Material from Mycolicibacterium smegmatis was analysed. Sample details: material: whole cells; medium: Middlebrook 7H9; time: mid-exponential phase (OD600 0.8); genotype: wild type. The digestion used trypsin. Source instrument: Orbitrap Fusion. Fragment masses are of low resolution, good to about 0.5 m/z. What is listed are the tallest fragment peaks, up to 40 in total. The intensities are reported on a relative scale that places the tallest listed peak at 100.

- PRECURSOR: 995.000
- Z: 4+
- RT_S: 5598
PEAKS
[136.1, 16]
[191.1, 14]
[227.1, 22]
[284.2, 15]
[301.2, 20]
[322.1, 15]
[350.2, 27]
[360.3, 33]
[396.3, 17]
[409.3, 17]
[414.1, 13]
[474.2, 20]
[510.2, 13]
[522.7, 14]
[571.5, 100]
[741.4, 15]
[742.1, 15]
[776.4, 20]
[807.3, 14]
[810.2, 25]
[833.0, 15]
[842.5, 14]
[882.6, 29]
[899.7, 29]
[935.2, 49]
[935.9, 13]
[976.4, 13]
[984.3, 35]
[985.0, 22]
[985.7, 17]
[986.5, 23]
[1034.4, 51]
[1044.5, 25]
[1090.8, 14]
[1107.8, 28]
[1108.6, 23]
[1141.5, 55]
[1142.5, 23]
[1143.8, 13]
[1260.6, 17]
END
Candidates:
1) YWVVDDIRPAFIHANAVVFPDAPELPPHGYDDKGR (very likely, 90%)
Monoisotopic mass: 3975.9697 Da; Bond coverage: 14 of 34; Neutral mass: 3975.971 Da; Order taken from the database: Y1-W2, V3-H13, P20-D21, A22-L25, G29-D32, K33-R35
Peak identities:
ion	m/z
y3	360.3
y7	810.2
y8(2+)	474.2
y9	1044.5
y9(2+)	522.7
y10	1141.5
y10(2+)	571.5
y14(2+)	776.4
y16(2+)	882.6
y20(2+)	1090.8
b2	350.2
b13(2+)	807.3
b14(2+)	842.5
b15(2+)	899.7
b16(2+)	935.2
b17(2+)	984.3
b18(2+)	1034.4
b19(2+)	1107.8
a2	322.1
Imm-Y	136.1
y10 13C	1142.5